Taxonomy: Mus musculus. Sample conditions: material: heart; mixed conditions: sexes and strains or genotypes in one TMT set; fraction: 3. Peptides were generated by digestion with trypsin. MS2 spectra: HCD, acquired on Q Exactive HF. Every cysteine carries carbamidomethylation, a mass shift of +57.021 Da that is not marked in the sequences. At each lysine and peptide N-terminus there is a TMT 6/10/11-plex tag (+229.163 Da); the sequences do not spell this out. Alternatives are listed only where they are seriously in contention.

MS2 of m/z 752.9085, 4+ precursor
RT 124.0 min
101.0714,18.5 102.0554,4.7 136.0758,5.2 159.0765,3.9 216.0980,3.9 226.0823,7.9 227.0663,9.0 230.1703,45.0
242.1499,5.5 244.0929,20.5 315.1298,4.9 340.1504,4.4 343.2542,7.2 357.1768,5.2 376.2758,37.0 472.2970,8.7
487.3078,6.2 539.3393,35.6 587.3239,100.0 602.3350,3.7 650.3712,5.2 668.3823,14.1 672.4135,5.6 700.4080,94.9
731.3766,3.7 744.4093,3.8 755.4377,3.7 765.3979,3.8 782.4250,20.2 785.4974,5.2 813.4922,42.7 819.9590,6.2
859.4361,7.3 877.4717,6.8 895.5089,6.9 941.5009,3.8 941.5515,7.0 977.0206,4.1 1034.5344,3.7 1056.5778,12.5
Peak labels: imm Q = 101.0714, imm E = 102.0554, imm Y = 136.0758, internal QD-CO = 216.0980, whole tag = 230.1703, internal LQ = 242.1499, internal QD = 244.0929, internal QDA = 315.1298, b1 = 343.2542, internal LQD = 357.1768, y1 = 376.2758, b2 = 472.2970, internal EK = 487.3078, y2 = 539.3393, b3 = 587.3239, internal DEK = 602.3350, y3-H2O = 650.3712, y3 = 668.3823, a4 = 672.4135, b4 = 700.4080, internal DEKE = 731.3766, internal EKEQ = 744.4093, y8++ = 755.4377, y4-NH3 = 765.3979, y4 = 782.4250, a5 = 785.4974, b5 = 813.4922, y9++ = 819.9590, y10++ = 877.4717, y5 = 895.5089, y11++ = 941.5009, b6 = 941.5515, y12++ = 977.0206, y13++ = 1034.5344, b7 = 1056.5778
First choice: LEDLLQDAQDEKEQLNEYK - near certain, 99%
Modified residues: only the fixed ones
Elemental formula: C123[13C]12H217N28[15N]3O45
Matched intensity: 95%
Bond coverage: 16 of 18
From protein: Plectin (Plec, Q9QXS1)
Residues: 905-923
Protein's organism: Mus musculus
Measured neutral mass: 3007.605 Da
Order taken from the database: K12-Q14